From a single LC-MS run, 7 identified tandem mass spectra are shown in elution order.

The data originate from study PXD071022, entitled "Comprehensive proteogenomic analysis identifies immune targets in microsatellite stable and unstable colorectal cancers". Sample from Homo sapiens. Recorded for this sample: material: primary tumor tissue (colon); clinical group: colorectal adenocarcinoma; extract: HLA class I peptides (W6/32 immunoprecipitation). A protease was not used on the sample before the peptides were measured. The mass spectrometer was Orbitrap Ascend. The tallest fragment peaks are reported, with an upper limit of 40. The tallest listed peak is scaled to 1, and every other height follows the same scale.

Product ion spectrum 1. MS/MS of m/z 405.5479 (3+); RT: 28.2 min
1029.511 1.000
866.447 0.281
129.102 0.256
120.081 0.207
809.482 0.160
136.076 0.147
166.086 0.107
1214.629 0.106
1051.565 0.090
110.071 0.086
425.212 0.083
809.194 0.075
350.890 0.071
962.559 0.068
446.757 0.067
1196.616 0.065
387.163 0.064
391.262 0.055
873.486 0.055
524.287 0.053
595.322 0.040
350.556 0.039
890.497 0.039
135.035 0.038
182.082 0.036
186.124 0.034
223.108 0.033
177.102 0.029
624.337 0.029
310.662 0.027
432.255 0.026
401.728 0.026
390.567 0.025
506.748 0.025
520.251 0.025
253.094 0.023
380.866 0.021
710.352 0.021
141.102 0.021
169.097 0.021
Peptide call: GKYRDAVSRY
P(correct): 99%
Stretches of unproven order: G1-K2, S8-R9
Peak identities: 1029.511 y8, 866.447 y7, 136.076 imm(Y), 1214.629 prec, 425.212 y3, 524.287 y4, 595.322 y5, 182.082 y1, 186.124 b2, 310.662 b5(2+), 506.748 y8-17(2+), 710.352 y6, 169.097 b2-17

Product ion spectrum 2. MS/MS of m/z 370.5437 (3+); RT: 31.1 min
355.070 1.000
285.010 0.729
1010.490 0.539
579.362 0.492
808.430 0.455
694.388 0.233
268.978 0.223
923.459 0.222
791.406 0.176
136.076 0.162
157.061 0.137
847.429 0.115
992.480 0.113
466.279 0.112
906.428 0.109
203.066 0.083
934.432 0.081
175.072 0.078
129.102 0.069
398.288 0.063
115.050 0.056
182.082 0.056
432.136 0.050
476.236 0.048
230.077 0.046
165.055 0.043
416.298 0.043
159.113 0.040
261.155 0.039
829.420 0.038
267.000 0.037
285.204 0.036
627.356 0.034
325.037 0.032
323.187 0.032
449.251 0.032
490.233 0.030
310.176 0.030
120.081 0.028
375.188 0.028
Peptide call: KMVGDIRKY
P(correct): 99%
Stretches of unproven order: K1-G4
Peak identities: 579.362 y4, 694.388 y5, 136.076 imm(Y), 466.279 y3, 182.082 y1, 449.251 y3-17, 310.176 y2

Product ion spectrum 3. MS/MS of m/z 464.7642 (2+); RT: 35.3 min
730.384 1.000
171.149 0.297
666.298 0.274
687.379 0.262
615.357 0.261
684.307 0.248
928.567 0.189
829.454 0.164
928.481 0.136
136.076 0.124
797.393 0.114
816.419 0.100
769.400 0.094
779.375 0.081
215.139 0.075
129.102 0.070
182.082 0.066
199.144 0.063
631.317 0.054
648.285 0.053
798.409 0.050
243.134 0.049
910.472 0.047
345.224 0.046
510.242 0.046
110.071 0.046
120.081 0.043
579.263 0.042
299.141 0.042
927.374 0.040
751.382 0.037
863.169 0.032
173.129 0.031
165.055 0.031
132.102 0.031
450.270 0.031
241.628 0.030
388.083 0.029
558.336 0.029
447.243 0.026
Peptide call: VVDGNVARV
P(correct): 99%
Stretches of unproven order: N5-V6, A7-V9
Peak identities: 730.384 y7, 171.149 a2, 615.357 y6, 829.454 y8, 199.144 b2, 345.224 y3, 558.336 y5

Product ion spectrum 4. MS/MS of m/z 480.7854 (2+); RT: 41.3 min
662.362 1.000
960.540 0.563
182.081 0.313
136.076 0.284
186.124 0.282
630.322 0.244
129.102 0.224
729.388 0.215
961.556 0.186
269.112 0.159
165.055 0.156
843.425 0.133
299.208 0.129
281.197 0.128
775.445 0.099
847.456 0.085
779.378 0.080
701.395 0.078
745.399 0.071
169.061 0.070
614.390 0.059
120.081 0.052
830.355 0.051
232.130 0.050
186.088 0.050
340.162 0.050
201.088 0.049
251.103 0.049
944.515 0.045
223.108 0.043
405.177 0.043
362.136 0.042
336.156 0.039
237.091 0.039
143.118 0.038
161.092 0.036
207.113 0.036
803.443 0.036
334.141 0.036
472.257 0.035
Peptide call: GKIPVSRGF
P(correct): 90%
Stretches of unproven order: G1-K2, P4-R7, G8-F9
Peak identities: 662.362 y6, 186.124 b2, 299.208 b3, 281.197 b3-18, 775.445 y7, 120.081 imm(F), 223.108 y2

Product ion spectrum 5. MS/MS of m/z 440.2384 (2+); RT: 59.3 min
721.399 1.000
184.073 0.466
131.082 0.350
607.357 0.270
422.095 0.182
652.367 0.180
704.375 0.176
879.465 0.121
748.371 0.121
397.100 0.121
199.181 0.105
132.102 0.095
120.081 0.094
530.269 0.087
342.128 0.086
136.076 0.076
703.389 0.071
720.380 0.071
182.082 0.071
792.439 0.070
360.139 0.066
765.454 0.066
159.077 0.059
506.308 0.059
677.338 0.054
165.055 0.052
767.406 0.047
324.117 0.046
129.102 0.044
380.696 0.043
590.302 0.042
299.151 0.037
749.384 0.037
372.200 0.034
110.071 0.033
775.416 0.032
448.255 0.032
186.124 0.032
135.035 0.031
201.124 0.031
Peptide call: SANTRFAL
P(correct): 99%
Stretches of unproven order: none
Peak identities: 721.399 y6, 131.082 a2, 607.357 y5, 704.375 y6-17, 879.465 prec, 748.371 b7, 132.102 y1, 120.081 imm(F), 530.269 b5, 703.389 y6-18, 720.380 a7, 792.439 y7, 159.077 b2, 506.308 y4, 677.338 b6, 372.200 internal NTR, 775.416 y7-17

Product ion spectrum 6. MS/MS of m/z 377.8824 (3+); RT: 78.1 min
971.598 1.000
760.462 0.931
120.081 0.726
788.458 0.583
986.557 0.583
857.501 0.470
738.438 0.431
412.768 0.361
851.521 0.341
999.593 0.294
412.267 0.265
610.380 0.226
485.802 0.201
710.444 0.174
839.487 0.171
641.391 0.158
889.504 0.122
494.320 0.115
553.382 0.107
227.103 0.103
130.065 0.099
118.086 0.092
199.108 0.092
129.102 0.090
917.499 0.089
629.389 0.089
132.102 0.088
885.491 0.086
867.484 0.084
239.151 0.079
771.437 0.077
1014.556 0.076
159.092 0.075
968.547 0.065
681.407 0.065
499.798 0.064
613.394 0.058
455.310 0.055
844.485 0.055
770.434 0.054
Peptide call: VRAKWFPEV
P(correct): 98%
Stretches of unproven order: V1-K4, P7-E8
Peak identities: 760.462 a6, 120.081 b2-17(2+), 788.458 b6, 986.557 a8, 641.391 b5, 118.086 y1, 239.151 b2-17, 771.437 b6-17, 1014.556 b8, 159.092 imm(W), 613.394 a5, 455.310 b4

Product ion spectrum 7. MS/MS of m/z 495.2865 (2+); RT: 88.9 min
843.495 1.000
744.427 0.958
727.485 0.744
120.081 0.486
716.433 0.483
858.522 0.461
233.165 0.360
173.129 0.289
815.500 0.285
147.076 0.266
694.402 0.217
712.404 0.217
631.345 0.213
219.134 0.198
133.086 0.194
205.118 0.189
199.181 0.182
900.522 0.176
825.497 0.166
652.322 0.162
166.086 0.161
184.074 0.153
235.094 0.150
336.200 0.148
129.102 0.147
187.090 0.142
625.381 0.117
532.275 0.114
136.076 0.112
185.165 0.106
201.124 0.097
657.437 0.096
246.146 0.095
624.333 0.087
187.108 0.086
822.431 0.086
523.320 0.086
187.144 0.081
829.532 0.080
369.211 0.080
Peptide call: MMLRVLVGA
P(correct): 99%
Stretches of unproven order: L3-R4
Peak identities: 843.495 b7, 744.427 b6, 727.485 y7, 716.433 a6, 858.522 y8, 815.500 a7, 147.076 y2, 631.345 b5, 900.522 b8, 235.094 a2, 532.275 b4, 246.146 y3